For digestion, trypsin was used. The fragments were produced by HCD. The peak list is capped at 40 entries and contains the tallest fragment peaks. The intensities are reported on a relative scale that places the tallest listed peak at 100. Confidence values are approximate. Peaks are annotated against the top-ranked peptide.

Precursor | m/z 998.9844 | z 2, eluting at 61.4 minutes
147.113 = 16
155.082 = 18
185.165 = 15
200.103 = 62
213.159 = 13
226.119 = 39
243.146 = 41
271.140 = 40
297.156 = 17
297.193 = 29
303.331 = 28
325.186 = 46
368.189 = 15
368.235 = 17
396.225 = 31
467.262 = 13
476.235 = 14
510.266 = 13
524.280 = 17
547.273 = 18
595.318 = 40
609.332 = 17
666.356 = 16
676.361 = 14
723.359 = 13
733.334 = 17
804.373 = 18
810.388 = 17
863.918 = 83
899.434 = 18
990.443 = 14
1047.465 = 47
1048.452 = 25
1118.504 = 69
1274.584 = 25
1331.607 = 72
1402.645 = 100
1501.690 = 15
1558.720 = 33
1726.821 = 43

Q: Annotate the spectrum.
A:
* 147.11 = y1
* 200.10 = b3
* 226.12 = int. PAG
* 243.15 = a4
* 271.14 = b4
* 297.16 = int. APAG
* 325.19 = int. PAGV
* 368.19 = b5
* 396.23 = int. PAGVA
* 476.24 = y4
* 547.27 = y5
* 595.32 = b8
* 666.36 = b9
* 733.33 = y7
* 804.37 = y8
* 863.92 = y20^2
* 899.43 = y21^2
* 990.44 = y10
* 1047.47 = y11
* 1118.50 = y12
* 1274.58 = y14
* 1331.61 = y15
* 1402.65 = y16
* 1558.72 = y18
* 1726.82 = y20

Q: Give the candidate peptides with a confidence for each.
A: GAAAPAGVAGGVAGGEAGEAEAEK
Match confidence: 99%